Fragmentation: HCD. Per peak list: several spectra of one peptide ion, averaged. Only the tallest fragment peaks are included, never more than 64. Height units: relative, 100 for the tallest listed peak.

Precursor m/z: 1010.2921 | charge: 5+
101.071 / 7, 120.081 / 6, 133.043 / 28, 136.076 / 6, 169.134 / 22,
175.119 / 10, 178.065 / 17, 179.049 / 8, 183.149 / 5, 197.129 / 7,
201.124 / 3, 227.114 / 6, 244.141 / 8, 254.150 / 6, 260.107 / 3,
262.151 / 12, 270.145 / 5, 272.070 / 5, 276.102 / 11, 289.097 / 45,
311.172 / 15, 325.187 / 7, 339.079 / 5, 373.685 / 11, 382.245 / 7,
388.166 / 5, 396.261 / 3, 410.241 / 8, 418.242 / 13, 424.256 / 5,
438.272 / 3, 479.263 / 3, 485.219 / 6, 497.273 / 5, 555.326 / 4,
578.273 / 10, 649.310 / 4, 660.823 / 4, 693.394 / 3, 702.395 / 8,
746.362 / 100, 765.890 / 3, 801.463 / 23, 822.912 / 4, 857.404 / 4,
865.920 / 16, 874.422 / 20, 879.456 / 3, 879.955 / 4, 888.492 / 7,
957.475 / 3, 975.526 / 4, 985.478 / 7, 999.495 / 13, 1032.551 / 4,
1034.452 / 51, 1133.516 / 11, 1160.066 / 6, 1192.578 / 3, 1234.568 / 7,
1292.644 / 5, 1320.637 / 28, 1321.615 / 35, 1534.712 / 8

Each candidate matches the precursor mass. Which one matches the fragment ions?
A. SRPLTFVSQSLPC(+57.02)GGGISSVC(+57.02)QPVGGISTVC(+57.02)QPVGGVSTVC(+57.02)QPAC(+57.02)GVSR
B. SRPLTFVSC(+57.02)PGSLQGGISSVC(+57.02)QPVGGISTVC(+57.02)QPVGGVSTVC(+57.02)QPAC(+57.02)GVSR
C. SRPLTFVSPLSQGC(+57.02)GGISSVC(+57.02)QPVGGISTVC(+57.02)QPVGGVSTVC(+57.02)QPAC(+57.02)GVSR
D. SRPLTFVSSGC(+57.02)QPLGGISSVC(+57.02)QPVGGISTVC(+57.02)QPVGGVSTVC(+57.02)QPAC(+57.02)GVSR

Best fit: D
For the b and y ions, the match counts are 23 for A, 23 for B, 23 for C and 27 for D.

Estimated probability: 99%
Assignments: 175.119 [y(1)], 262.151 [y(2)], 418.242 [y(4)], 578.273 [y(5)], 649.310 [y(6)], 746.362 [y(7)], 373.685 [y(7)²⁺], 874.422 [y(8)], 1034.452 [y(9)], 1133.516 [y(10)], 1234.568 [y(11)], 1534.712 [y(15)], 865.920 [y(17)²⁺], 244.141 [b(2)], 555.326 [b(5)], 702.395 [b(6)], 801.463 [b(7)], 888.492 [b(8)], 975.526 [b(9)], 1032.551 [b(10)], 1192.578 [b(11)], 1320.637 [b(12)], 660.823 [b(12)²⁺], 765.890 [b(14)²⁺], 822.912 [b(16)²⁺], 879.456 [b(17)²⁺], 1160.066 [b(22)²⁺], 227.114 [b(2)-NH3], 479.263 [b(9)-H2O²⁺], 957.475 [b(19)-H2O²⁺], 1292.644 [a(12)], 169.134 [int. PV-CO], 197.129 [int. PV], 201.124 [int. IS], 254.150 [int. PVG], 260.107 [int. VC(+57.02)], 289.097 [int. C(+57.02)Q], 311.172 [int. PVGG], 325.187 [int. QPV], 388.166 [int. VC(+57.02)Q], 410.241 [int. PVGGV], 424.256 [int. PVGGI], 438.272 [int. PLGGI], 485.219 [int. VC(+57.02)QP], 497.273 [int. PVGGVS], 101.071 [immonium Q], 120.081 [immonium F], 133.043 [immonium C(cam)], 879.955 [b(17)²⁺+i]